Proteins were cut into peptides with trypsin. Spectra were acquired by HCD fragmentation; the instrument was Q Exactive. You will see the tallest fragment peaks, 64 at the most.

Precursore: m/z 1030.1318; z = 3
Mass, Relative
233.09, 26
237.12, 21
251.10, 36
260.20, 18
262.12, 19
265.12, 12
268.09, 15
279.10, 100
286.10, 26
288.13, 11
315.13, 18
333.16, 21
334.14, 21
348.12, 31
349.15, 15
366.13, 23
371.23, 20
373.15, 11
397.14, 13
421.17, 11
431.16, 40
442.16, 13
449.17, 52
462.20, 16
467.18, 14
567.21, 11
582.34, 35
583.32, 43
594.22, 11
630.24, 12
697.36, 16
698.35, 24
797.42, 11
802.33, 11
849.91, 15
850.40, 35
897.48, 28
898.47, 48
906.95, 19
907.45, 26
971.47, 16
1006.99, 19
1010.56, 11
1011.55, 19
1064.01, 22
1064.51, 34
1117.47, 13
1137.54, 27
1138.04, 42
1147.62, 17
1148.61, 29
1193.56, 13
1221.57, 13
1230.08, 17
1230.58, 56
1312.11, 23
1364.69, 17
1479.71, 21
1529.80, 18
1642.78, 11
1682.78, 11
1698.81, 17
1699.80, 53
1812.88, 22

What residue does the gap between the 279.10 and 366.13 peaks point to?
It works out to 87.03, which fits serine (S) (residue mass 87.03).

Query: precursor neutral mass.
3087.374 Da; that is (m/z − 1.00728) times 3.

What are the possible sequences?
YDSTYGQFNAEIGYDTDHITVDGHQ[Deamidated]IK
ID confidence: probable, 90%

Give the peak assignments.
{"y2": 260.20, "y5": 583.32, "y6": 698.35, "y7": 797.42, "y8": 898.47, "y9": 1011.55, "y10": 1148.61, "y12": 1364.69, "y13": 1479.71, "y14": 1642.78, "y15": 1699.80, "y15²⁺": 850.40, "y16": 1812.88, "y16²⁺": 906.95, "y17²⁺": 971.47, "y18²⁺": 1006.99, "y19²⁺": 1064.01, "y20²⁺": 1137.54, "y22²⁺": 1230.08, "b2": 279.10, "b3": 366.13, "b4": 467.18, "b5": 630.24, "y3-H2O": 371.23, "y15-NH3": 1682.78, "y22-NH3²⁺": 1221.57, "b3-H2O": 348.12, "b4-H2O": 449.17, "a2": 251.10, "internal TY-CO": 237.12, "internal FN": 262.12, "internal TY": 265.12, "internal NAE": 315.13, "internal GQF": 333.16, "internal YGQ": 349.15, "internal FNAE": 462.20, "y16²⁺ M+1": 907.45, "y19²⁺ M+1": 1064.51, "y20²⁺ M+1": 1138.04}

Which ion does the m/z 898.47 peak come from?
For m/z 898.47, the assignment is y8: the last 8 residues (TVDGHQIK), charge 1+.